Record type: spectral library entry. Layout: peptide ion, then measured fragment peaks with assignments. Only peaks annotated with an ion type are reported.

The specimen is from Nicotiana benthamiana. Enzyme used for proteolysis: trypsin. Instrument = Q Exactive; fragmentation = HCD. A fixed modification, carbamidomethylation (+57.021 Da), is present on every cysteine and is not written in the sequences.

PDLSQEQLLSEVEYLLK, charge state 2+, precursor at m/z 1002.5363
185.092 15 a2
201.123 9 internal-LS
213.087 100 b2
216.098 11 internal-SQ
229.118 8 internal-DL
258.108 8 internal-QE
260.196 33 y2
298.176 7 a3
316.150 7 internal-DLS
326.171 58 b3
345.140 8 internal-SQE
373.281 26 y3
385.208 7 a4
395.192 17 b4-H2O
413.203 29 b4
445.193 9 internal-SEVE
473.200 7 internal-SQEQ
523.250 15 b5-H2O
524.239 9 b5-NH3
536.344 35 y4
541.261 28 b5
642.307 8 a6
652.292 10 b6-H2O
665.388 27 y5
670.303 36 b6
764.454 23 y6
780.348 9 b7-H2O
781.328 9 b7-NH3
798.361 35 b7
883.447 9 a8
893.491 21 y7
911.446 42 b8
980.529 98 y8
993.524 10 prec-H2O^2+
994.022 21 prec-NH3^2+
1007.510 9 b9-NH3
1024.530 26 b9
1093.612 89 y9
1111.558 8 b10
1206.697 59 y10
1222.589 7 b11-H2O
1240.604 13 b11
1317.730 18 y11-NH3
1334.755 53 y11
1339.671 8 b12
1445.781 8 y12-H2O
1463.797 59 y12
1468.719 19 b13
1574.832 12 y13-NH3
1591.861 25 y13
1661.869 8 y14-NH3
1678.891 41 y14
1791.963 7 y15
Assignment confidence: 99%